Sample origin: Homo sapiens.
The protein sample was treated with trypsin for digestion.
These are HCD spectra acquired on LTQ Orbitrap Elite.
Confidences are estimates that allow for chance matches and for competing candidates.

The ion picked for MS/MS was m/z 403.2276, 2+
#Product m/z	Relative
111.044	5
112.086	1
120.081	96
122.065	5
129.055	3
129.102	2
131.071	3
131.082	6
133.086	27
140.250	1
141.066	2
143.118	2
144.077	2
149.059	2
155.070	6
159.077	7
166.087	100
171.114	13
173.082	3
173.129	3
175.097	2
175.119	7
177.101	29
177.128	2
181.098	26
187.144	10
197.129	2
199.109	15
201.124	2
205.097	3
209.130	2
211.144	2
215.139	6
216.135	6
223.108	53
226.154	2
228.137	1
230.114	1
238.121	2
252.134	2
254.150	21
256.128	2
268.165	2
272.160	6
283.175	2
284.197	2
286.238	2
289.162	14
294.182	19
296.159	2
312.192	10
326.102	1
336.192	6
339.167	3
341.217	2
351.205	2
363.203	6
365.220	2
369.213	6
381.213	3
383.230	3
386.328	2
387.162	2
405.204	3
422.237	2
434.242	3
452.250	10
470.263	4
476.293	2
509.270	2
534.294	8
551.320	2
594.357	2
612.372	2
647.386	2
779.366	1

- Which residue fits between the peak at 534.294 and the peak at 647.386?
  Here the gap is 113.092, a match for leucine or isoleucine (L/I) with its residue mass of 113.084.

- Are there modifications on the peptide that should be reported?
  No, nothing to report.

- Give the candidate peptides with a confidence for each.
  1) ASLPTLGF (secure, 98%)

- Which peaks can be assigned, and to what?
  y1 = 166.087; imm F = 120.081; y2 = 223.108; internal-PT-H2O = 181.098; b3-H2O = 254.150; internal-LPT-H2O = 294.182; internal-PT = 199.109; internal-LG = 171.114; internal-LPT = 312.192; internal-TL-CO = 187.144; b5-H2O = 452.250; y5 = 534.294; b2 = 159.077; internal-TL = 215.139; b4 = 369.213; a2 = 131.082; y3 = 336.192; b3 = 272.160; b5 = 470.263; y2-H2O = 205.097; internal-SL-CO = 173.129; b4-H2O = 351.205; internal-TL-H2O = 197.129; b2-H2O = 141.066; a4 = 341.217; internal-LG-CO = 143.118; internal-LP = 211.144; y6 = 647.386; internal-SL = 201.124